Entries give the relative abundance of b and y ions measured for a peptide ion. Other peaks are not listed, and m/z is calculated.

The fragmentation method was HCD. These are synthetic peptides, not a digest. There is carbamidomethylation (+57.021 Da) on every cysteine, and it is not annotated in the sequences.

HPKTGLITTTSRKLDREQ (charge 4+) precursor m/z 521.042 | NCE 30
pico m/z 147.08, int. 7 (y1); pico m/z 235.12, int. 5 (b2); pico m/z 317.69, int. 5 (b6^2+);
pico m/z 374.23, int. 7 (b7^2+); pico m/z 411.89, int. 2 (y10^3+); pico m/z 424.75, int. 2 (b8^2+);
pico m/z 432.22, int. 3 (y3); pico m/z 445.57, int. 8 (y11^3+); pico m/z 483.27, int. 4 (y12^3+);
pico m/z 516.28, int. 3 (y8^2+); pico m/z 521.28, int. 100 (b5); pico m/z 566.81, int. 11 (y9^2+);
pico m/z 616.35, int. 6 (y16^3+); pico m/z 617.33, int. 34 (y10^2+); pico m/z 634.37, int. 11 (b6);
pico m/z 648.70, int. 20 (y17^3+); pico m/z 667.85, int. 84 (y11^2+); pico m/z 724.40, int. 13 (y12^2+);
pico m/z 747.45, int. 2 (b7); pico m/z 809.45, int. 2 (y14^2+); pico m/z 859.97, int. 7 (y15^2+)

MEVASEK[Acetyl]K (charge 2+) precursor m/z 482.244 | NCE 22
pico m/z 147.11, int. 3 (y1); pico m/z 261.09, int. 95 (b2); pico m/z 317.22, int. 6 (y2);
pico m/z 352.20, int. 8 (y6^2+); pico m/z 360.16, int. 25 (b3); pico m/z 416.72, int. 1 (y7^2+);
pico m/z 431.20, int. 6 (b4); pico m/z 446.26, int. 4 (y3); pico m/z 533.29, int. 25 (y4);
pico m/z 604.33, int. 59 (y5); pico m/z 703.40, int. 100 (y6); pico m/z 817.38, int. 1 (b7);
pico m/z 832.44, int. 24 (y7)

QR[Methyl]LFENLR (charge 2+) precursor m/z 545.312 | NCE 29
pico m/z 175.12, int. 95 (y1); pico m/z 288.20, int. 20 (y2); pico m/z 299.18, int. 9 (b2);
pico m/z 401.71, int. 7 (b6^2+); pico m/z 402.25, int. 55 (y3); pico m/z 531.29, int. 13 (y4);
pico m/z 559.34, int. 11 (b4); pico m/z 678.36, int. 43 (y5); pico m/z 688.38, int. 69 (b5);
pico m/z 791.44, int. 100 (y6); pico m/z 802.42, int. 72 (b6); pico m/z 915.50, int. 65 (b7)

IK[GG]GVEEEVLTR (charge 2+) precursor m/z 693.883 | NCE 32
pico m/z 175.12, int. 5 (y1); pico m/z 276.17, int. 3 (y2); pico m/z 356.23, int. 5 (b2);
pico m/z 389.25, int. 6 (y3); pico m/z 413.25, int. 2 (b3); pico m/z 488.32, int. 4 (y4);
pico m/z 512.32, int. 2 (b4); pico m/z 617.36, int. 4 (y5); pico m/z 637.34, int. 22 (y10^2+);
pico m/z 746.40, int. 9 (y6); pico m/z 875.45, int. 27 (y7); pico m/z 974.52, int. 10 (y8);
pico m/z 998.52, int. 2 (b8); pico m/z 1031.54, int. 100 (y9); pico m/z 1273.67, int. 6 (y10)

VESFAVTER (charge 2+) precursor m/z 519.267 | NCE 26
pico m/z 175.12, int. 3 (y1); pico m/z 229.12, int. 56 (b2); pico m/z 304.16, int. 2 (y2);
pico m/z 316.15, int. 10 (b3); pico m/z 405.21, int. 19 (y3); pico m/z 504.28, int. 21 (y4);
pico m/z 534.26, int. 2 (b5); pico m/z 575.31, int. 34 (y5); pico m/z 722.38, int. 17 (y6);
pico m/z 809.42, int. 100 (y7); pico m/z 938.46, int. 13 (y8)

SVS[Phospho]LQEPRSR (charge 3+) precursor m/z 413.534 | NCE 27
pico m/z 175.12, int. 14 (y1); pico m/z 187.11, int. 45 (b2); pico m/z 258.16, int. 100 (y4^2+);
pico m/z 262.15, int. 3 (y2); pico m/z 322.68, int. 17 (y5^2+); pico m/z 354.11, int. 6 (b3);
pico m/z 386.71, int. 62 (y6^2+); pico m/z 443.25, int. 75 (y7^2+); pico m/z 515.30, int. 15 (y4);
pico m/z 526.75, int. 79 (y8^2+); pico m/z 644.35, int. 4 (y5)

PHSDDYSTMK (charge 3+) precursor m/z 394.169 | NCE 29
pico m/z 147.11, int. 46 (y1); pico m/z 190.10, int. 1 (y3^2+); pico m/z 219.09, int. 8 (b4^2+);
pico m/z 233.62, int. 3 (y4^2+); pico m/z 235.12, int. 77 (b2); pico m/z 276.61, int. 14 (b5^2+);
pico m/z 278.15, int. 41 (y2); pico m/z 322.15, int. 6 (b3); pico m/z 379.20, int. 36 (y3);
pico m/z 437.18, int. 23 (b4); pico m/z 466.23, int. 79 (y4); pico m/z 552.20, int. 100 (b5);
pico m/z 629.30, int. 8 (y5); pico m/z 715.27, int. 9 (b6)

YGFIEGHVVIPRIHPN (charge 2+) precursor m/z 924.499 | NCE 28
pico m/z 133.06, int. 9 (y1); pico m/z 221.09, int. 9 (b2); pico m/z 230.11, int. 51 (y2);
pico m/z 367.17, int. 10 (y3); pico m/z 368.16, int. 24 (b3); pico m/z 591.35, int. 15 (y10^2+);
pico m/z 619.86, int. 21 (y11^2+); pico m/z 684.38, int. 19 (y12^2+); pico m/z 733.41, int. 94 (y6);
pico m/z 740.92, int. 26 (y13^2+); pico m/z 804.37, int. 41 (b7); pico m/z 809.95, int. 100 (b14^2+);
pico m/z 814.46, int. 14 (y14^2+); pico m/z 846.49, int. 49 (y7); pico m/z 858.47, int. 27 (b15^2+);
pico m/z 903.44, int. 50 (b8); pico m/z 945.56, int. 99 (y8); pico m/z 1002.50, int. 41 (b9);
pico m/z 1044.63, int. 43 (y9); pico m/z 1115.59, int. 59 (b10); pico m/z 1181.69, int. 16 (y10);
pico m/z 1238.71, int. 32 (y11); pico m/z 1367.75, int. 25 (y12); pico m/z 1618.89, int. 13 (b14)

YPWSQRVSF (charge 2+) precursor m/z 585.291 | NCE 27
pico m/z 166.09, int. 7 (y1); pico m/z 253.12, int. 6 (y2); pico m/z 261.12, int. 15 (b2);
pico m/z 409.70, int. 1 (b6^2+); pico m/z 447.20, int. 7 (b3); pico m/z 455.23, int. 8 (y7^2+);
pico m/z 459.24, int. 3 (b7^2+); pico m/z 502.75, int. 9 (b8^2+); pico m/z 503.76, int. 100 (y8^2+);
pico m/z 508.29, int. 2 (y4); pico m/z 534.23, int. 1 (b4); pico m/z 636.35, int. 6 (y5);
pico m/z 723.38, int. 37 (y6); pico m/z 909.46, int. 53 (y7); pico m/z 917.46, int. 3 (b7);
pico m/z 1004.49, int. 3 (b8); pico m/z 1006.51, int. 12 (y8)